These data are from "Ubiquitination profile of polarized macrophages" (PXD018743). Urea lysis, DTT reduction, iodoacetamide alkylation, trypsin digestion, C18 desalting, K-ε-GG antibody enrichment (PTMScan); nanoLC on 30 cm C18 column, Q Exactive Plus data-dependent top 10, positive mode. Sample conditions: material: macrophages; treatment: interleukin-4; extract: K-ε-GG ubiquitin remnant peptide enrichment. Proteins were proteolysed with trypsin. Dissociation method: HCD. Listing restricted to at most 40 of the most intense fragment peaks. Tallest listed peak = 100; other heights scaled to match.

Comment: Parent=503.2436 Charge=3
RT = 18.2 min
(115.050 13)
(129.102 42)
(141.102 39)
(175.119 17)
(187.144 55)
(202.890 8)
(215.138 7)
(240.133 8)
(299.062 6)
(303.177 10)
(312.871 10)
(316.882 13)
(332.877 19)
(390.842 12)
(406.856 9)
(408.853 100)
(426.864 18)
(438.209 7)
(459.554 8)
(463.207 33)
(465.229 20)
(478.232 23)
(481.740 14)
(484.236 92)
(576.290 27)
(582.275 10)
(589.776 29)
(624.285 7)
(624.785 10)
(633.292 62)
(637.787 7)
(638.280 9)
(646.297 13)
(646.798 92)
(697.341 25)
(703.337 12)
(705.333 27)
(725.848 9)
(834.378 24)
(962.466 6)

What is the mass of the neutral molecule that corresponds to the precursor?
Take the m/z, subtract 1.00728, multiply what remains by 3, and you get 1506.709 Da.

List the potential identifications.
K(+114.04)SSEKEELC(+57.02)QR
Conf.: 0.99

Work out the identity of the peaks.
633.292	y10(2+)
463.207	y3
589.776	y9(2+)
705.333	y5
576.290	y4
834.378	y6
175.119	y1
481.740	y7(2+)
624.785	y10-NH3(2+)
303.177	y2
624.285	y10-H2O(2+)
962.466	y7

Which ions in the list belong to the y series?
y1, y2, y3, y4, y5, y6, y7, y9 and y10.

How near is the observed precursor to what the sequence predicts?
The calculated value is m/z 503.2438, and the resulting error is -0.5 ppm.